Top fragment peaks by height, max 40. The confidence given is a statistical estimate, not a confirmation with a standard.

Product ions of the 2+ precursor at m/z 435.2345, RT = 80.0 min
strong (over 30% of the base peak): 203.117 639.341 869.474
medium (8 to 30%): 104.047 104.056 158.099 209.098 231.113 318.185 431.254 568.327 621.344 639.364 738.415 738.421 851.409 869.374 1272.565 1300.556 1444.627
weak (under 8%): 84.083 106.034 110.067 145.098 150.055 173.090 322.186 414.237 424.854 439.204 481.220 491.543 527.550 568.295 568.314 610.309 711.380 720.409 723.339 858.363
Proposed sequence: MVAHLNGK
Match probability: 99%
Molecular formula: C37H64N12O10S; Monoisotopic mass: 868.4589 Da; Mass error: -5.1 ppm; Intensity explained: 28%; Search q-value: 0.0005; From protein: Glutamine synthetase (glnA, P94845); Protein's organism: Helicobacter pylori; Measured neutral mass: 868.454 Da
Peak assignments: {"104.056": "M immonium", "110.067": "H immonium", "203.117": "a2", "231.113": "b2", "414.237": "y4-NH3", "431.254": "y4", "439.204": "b4", "568.314": "y5", "639.364": "y6", "723.339": "b7", "738.421": "y7"}

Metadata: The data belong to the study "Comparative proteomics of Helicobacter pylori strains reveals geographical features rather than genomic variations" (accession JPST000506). Recorded for this sample: organism: Helicobacter pylori. Digestion: trypsin.